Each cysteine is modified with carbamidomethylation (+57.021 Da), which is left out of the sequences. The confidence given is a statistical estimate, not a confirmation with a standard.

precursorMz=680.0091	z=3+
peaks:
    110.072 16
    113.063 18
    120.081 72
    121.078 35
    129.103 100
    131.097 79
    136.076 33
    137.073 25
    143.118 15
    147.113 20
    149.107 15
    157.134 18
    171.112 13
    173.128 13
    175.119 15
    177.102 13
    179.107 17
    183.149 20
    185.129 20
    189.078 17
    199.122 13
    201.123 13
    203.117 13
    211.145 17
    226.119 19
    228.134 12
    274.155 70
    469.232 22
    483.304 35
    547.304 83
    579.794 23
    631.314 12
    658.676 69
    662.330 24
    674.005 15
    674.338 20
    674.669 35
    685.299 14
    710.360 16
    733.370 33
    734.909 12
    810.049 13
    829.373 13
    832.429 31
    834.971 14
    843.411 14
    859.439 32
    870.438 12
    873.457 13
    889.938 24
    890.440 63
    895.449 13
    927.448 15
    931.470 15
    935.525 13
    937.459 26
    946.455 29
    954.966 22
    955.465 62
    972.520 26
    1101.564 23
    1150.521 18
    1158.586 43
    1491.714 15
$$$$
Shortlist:
- LAM[Oxidation]IREELEGFADPM[Oxidation]RK [confident]
PTMs: oxidation on M3 and oxidation on M15
Formula: C87H144N24O28S2
Monoisotopic mass: 2037.0023 Da
Cleavages seen: 9 of 16
Precursor neutral mass: 2037.005 Da
Residues the ladder does not order: L1-A2, M3-E7, P14-R16
Ions assigned:
F immonium: 120.08
y(1)-H2O+: 129.10
y(1)+: 147.11
a(2)+: 157.13
b(2)+: 185.13
y(4)++: 274.16
y(8)++: 469.23
y(4)-CH4SO+: 483.30
y(4)+: 547.30
b(10)++: 579.79
parent-CH4SO+++: 658.68
y(5)+: 662.33
parent-H2O+++: 674.01
parent-NH3+++: 674.34
parent-NH3+++ 13C: 674.67
y(6)+: 733.37
b(7)+: 859.44
y(8)-CH4SO+: 873.46
y(15)-CH4SO++: 895.45
y(15)++: 927.45
y(8)+: 937.46
b(16)++: 946.46
b(8)+: 972.52
b(9)+: 1101.56
b(10)+: 1158.59
b(13)+: 1491.71

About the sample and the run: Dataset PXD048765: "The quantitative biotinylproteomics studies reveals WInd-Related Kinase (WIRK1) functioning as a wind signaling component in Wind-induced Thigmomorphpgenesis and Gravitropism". Sample source (organism): Arabidopsis thaliana. Source instrument: Orbitrap Fusion Lumos.